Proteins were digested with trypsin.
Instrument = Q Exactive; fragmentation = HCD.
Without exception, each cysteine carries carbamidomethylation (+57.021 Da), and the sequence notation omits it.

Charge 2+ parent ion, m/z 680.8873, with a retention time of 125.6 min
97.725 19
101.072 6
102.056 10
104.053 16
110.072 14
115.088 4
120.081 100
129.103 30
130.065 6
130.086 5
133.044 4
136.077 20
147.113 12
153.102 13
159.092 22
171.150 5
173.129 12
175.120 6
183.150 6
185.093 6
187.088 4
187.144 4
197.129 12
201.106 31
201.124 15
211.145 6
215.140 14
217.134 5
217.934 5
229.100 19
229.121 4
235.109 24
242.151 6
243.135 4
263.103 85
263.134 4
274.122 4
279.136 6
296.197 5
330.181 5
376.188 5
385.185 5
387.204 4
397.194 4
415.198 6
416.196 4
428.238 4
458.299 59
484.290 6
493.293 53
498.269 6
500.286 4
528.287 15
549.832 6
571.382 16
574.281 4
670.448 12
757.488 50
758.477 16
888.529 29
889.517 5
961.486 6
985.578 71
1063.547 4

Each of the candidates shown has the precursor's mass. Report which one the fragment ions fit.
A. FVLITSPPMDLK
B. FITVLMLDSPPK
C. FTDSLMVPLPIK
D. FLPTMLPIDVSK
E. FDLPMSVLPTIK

The answer is FDLPMSVLPTIK, option E.

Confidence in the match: 99%
Peak labels:
104.053 → M immonium
120.081 → F immonium
129.103 → y1-H2O
130.086 → y1-NH3
147.113 → y1
183.150 → int. LP-CO
187.144 → int. TI-CO
197.129 → int. TI-H2O
201.106 → int. PM-CO
201.124 → int. DL-CO
211.145 → int. LP
215.140 → int. TI
229.100 → int. PM
229.121 → int. DL
235.109 → a2
263.103 → b2
376.188 → b3
458.299 → y4
484.290 → y9-H2O 2+
493.293 → y9 2+
528.287 → int. PMSVL
549.832 → y10 2+
571.382 → y5
670.448 → y6
757.488 → y7
888.529 → y8
985.578 → y9